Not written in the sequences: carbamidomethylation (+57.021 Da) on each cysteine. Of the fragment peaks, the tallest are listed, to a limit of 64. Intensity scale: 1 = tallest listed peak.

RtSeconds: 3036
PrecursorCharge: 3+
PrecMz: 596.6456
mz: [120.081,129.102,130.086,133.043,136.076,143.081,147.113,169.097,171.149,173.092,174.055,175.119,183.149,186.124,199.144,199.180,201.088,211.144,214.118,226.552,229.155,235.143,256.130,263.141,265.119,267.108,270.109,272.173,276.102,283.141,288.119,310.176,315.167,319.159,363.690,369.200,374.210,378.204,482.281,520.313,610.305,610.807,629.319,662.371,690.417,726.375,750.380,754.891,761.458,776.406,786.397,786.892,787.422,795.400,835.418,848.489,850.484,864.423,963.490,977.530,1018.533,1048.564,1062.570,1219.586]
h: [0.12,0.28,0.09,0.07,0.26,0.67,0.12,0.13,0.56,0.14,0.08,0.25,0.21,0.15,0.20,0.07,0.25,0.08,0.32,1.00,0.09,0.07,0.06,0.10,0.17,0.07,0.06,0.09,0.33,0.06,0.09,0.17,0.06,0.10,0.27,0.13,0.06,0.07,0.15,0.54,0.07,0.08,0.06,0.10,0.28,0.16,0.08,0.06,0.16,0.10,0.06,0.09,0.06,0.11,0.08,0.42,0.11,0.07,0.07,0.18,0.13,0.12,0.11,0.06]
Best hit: VVEQLHELNPM[Oxidation]LGHR (firm)
Modified residues: oxidation on M11
Mass error: +0.1 ppm
Protein: Pyruvate, phosphate dikinase (CBS1_01605, A0ABX5QQD2)
Location: 657-671
Residues the ladder does not order: E3-L5, H6-E7, L8-N9, G13-H14
What each peak is: a2 = 171.149 | y1 = 175.119 | b2 = 199.144 | b3-H2O = 310.176 | y5^2 = 315.167 | y6^2 = 363.690 | y3 = 369.200 | y4 = 482.281 | y10^2 = 610.305 | y10^2 13C = 610.807 | y5 = 629.319 | y6-CH4SO = 662.371 | y6 = 726.375 | y13-H2O^2 = 786.397 | y13-NH3^2 = 786.892 | y13^2 = 795.400 | b7 = 835.418 | b9 = 1062.570 | y10 = 1219.586
Looks chimeric with: AAAESAGLPLYK, 2+, precursor 595.82. Ions: b2 = 143.081 | y1 = 147.113 | b3 = 214.118 | y4 = 520.313 | y6 = 690.417 | y7 = 761.458 | y8 = 848.489 | y9 = 977.530 | y10 = 1048.564

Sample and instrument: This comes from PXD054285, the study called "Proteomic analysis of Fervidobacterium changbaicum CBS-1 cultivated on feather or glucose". The sample comes from Fervidobacterium changbaicum. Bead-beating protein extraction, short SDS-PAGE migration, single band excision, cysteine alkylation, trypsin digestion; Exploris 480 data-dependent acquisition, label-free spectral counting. Sample details: strain: CBS-1; genome: CP026721. The proteins had been digested by trypsin. Tandem mass spectra were obtained on Orbitrap Exploris 480.